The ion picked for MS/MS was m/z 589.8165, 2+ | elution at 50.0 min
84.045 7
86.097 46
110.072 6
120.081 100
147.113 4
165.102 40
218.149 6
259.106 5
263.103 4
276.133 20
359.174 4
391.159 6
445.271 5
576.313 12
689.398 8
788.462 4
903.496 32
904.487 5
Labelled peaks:
120.081,imm(F)
86.097,imm(L/I)
903.496,y8
276.133,b2
576.313,y5
689.398,y6
84.045,imm(Q-NH3)
391.159,b3
218.149,y2
259.106,b2-NH3
445.271,y4
788.462,y7
359.174,LMN internal
147.113,y1
Putative peptide: FQDVLMNLAK
Assignment confidence: almost certain, 99%
Modified residues: none
Formula: C53H87N13O15S
Mass error: +1.6 ppm
Explained intensity: 83%
Neutral mass: 1177.618 Da
Order taken from the database: F1-Q2, N7-L8

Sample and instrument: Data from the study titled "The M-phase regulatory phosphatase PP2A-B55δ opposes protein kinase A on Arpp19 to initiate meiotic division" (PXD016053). Species of origin: Xenopus laevis. Protease: trypsin. Instrument of acquisition: Q Exactive Plus.